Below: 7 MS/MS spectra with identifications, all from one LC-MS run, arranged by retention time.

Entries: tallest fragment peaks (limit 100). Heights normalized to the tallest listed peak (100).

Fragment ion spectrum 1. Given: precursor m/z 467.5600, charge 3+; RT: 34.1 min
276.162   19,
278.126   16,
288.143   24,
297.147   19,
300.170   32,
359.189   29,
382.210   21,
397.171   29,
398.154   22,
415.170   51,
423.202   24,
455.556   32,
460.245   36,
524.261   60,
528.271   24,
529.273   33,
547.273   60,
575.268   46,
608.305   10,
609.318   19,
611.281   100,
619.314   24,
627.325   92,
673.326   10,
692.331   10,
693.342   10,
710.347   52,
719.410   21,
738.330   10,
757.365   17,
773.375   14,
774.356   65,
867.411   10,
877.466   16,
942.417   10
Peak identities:
276.162	y2 +TR
423.202	y3 +M(ox)
611.281	y5 +ST
774.356	y6 +Y
619.314	y10++
415.170	b3 +YNH
627.325	b5 +IV
710.347	y6-CH4SO
398.154	b3-NH3
609.318	b5-H2O
773.375	b6-NH3
Leading candidate: YNHIVYSTM(ox)TR (firm)
PTMs: oxidation on M9 | Calculated monoisotopic mass: 1399.6554 Da | Share of listed intensity explained: 45% | Measured neutral mass: 1399.658 Da | Order not shown by the fragments: N2-H3, I4-V5, S7-T8, T10-R11

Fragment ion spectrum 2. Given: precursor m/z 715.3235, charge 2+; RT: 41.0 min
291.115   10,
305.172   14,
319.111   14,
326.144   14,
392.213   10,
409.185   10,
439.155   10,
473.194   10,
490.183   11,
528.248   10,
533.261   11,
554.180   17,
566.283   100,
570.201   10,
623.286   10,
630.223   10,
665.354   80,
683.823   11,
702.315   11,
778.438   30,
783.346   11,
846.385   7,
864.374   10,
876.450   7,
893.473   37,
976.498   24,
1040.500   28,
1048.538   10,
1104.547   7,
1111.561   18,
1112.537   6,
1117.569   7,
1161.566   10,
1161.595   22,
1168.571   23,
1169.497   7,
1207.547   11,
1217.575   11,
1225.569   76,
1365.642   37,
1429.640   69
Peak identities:
392.213	y4
566.283	y6 +SS
665.354	y7 +V
778.438	y8 +L
893.473	y9 +D
1040.500	y10 +M(ox)
1111.561	y11 +A
1168.571	y12 +G
1225.569	y13 +G
319.111	b4
864.374	b9
876.450	y9-NH3
976.498	y10-CH4SO
1207.547	y13-H2O
291.115	a4
1429.640	prec
Leading candidate: GM(ox)GGAM(ox)DLVSSSGTK (firm)
PTMs: oxidation on M2 and oxidation on M6 | Calculated monoisotopic mass: 1428.6225 Da | Share of listed intensity explained: 65% | Measured neutral mass: 1428.632 Da | Order not shown by the fragments: G1-M2, S12-K15

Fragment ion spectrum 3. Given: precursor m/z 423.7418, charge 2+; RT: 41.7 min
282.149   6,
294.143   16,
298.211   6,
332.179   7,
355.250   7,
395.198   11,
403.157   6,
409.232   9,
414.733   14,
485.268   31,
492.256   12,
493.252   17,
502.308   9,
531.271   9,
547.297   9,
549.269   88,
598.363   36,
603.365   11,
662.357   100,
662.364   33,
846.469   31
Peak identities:
294.143	y2 +M(ox)K
395.198	y3 +T
492.256	y4 +P
549.269	y5 +G
662.357	y6 +L
298.211	b3 +ALL
414.733	prec-H2O++
Leading candidate: ALLGPTM(ox)K (firm)
PTMs: oxidation on M7 | Calculated monoisotopic mass: 845.4681 Da | Share of listed intensity explained: 53% | Measured neutral mass: 845.469 Da | Order not shown by the fragments: A1-L2, M7-K8

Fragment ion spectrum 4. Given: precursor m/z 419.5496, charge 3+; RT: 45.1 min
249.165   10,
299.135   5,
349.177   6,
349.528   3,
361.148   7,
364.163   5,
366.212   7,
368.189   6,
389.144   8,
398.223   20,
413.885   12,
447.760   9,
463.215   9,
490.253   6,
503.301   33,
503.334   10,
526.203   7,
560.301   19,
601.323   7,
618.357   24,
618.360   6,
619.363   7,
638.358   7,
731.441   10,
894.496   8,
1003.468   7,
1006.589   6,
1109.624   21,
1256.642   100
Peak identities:
503.334	y4
618.357	y5 +D
731.441	y6 +L
894.496	y7 +Y
447.760	y7++
526.203	b4
601.323	y5-NH3
299.135	b3-CH4SO
1256.642	prec
619.363	y5 M+1
Leading candidate: M(ox)SQYLDSLRK (good)
PTMs: oxidation on M1 | Calculated monoisotopic mass: 1255.6231 Da | Share of listed intensity explained: 49% | Measured neutral mass: 1255.627 Da | Order not shown by the fragments: M1-Q3, S7-K10

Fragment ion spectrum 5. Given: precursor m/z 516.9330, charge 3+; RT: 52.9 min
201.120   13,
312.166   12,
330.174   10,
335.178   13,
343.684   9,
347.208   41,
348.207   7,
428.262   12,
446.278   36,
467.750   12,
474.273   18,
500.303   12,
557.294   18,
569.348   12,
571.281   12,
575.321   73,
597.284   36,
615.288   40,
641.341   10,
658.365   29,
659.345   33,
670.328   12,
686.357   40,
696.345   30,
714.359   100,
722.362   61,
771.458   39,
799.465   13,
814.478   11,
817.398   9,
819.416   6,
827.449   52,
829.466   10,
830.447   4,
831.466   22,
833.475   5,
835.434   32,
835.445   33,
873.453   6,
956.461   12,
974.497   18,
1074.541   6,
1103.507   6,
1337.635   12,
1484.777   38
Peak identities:
347.208	y3 +TAR
446.278	y4 +V
575.321	y5 +E
722.362	y6 +M(ox)
835.434	y7 +I
467.750	y8++ +V
615.288	b6
714.359	b7 +V
827.449	b8 +I
974.497	b9 +M(ox)
1103.507	b10 +E
330.174	y3-NH3
428.262	y4-H2O
557.294	y5-H2O
1074.541	y10-H2O
659.345	y12-H2O++
597.284	b6-H2O
696.345	b7-H2O
956.461	b9-H2O
Leading candidate: GRDQGTVIM(ox)EVTAR (good)
PTMs: oxidation on M9 | Calculated monoisotopic mass: 1547.7726 Da | Share of listed intensity explained: 61% | Measured neutral mass: 1547.777 Da | Order not shown by the fragments: G1-T6, T12-R14

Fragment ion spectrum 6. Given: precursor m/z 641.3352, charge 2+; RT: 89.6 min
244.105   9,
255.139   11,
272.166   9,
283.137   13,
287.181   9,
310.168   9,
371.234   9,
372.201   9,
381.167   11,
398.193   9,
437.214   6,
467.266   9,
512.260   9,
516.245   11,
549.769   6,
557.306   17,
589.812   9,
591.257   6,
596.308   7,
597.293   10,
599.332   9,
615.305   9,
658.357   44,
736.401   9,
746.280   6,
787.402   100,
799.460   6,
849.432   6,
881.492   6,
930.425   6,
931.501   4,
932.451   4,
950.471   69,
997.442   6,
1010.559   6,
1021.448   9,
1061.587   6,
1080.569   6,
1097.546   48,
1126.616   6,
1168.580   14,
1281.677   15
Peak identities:
371.234	y3 +VPR
557.306	y5 +GE
658.357	y6 +T
787.402	y7 +E
950.471	y8 +Y
1097.546	y9 +F
1168.580	y10 +A
932.451	y8-H2O
Leading candidate: LAFYETGEVPR (good)
PTMs: none | Calculated monoisotopic mass: 1280.6401 Da | Share of listed intensity explained: 53% | Measured neutral mass: 1280.656 Da | Order not shown by the fragments: G7-E8, V9-R11

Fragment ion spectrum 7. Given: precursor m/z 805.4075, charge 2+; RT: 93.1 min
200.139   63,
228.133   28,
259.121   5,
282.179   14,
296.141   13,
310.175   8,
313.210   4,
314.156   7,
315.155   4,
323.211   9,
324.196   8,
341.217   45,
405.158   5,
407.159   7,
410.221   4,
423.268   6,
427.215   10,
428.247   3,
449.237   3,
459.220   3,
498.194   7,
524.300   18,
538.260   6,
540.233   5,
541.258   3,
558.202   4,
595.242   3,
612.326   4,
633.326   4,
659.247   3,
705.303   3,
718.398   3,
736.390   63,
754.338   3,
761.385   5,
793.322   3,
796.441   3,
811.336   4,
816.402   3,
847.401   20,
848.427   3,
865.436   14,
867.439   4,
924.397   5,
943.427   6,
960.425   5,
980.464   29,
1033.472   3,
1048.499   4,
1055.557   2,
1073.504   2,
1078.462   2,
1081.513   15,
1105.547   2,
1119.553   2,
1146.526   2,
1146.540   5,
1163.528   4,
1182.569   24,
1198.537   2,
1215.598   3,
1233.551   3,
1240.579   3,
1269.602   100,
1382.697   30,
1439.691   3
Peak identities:
310.175	y2 +YK
423.268	y3 +L
524.300	y4 +T
736.390	y6 +PD
865.436	y7 +E
980.464	y8 +D
1081.513	y9 +T
541.258	y9++
1182.569	y10 +T
1269.602	y11 +S
228.133	b2 +NL
341.217	b3 +I
428.247	b4 +S
323.211	b3-H2O
324.196	b3-NH3
612.326	b6-H2O
200.139	a2
Leading candidate: NLISTTDEPDTLYK (firm)
PTMs: none | Calculated monoisotopic mass: 1608.7883 Da | Share of listed intensity explained: 63% | Measured neutral mass: 1608.800 Da | Order not shown by the fragments: N1-L2, P9-D10, Y13-K14

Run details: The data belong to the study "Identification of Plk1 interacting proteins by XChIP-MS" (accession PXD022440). The sample originates from Xenopus laevis. The study asks which chromatin-bound and nuclear proteins interact with Polo-like kinase 1 during unperturbed DNA replication in Xenopus egg extracts. Sperm nuclei replicated in extract for 15 or 60 minutes were cross-linked, their chromatin was sheared, and it was immunoprecipitated with anti-Plk1 or pre-immune control serum before shotgun proteomics. Sample details: material: chromatin immunoprecipitate from sperm nuclei replicated in egg extract; extract: formaldehyde cross-linked chromatin immunoprecipitation, in-gel tryptic digest. Digestion protease: trypsin. Data acquired on TripleTOF 4600.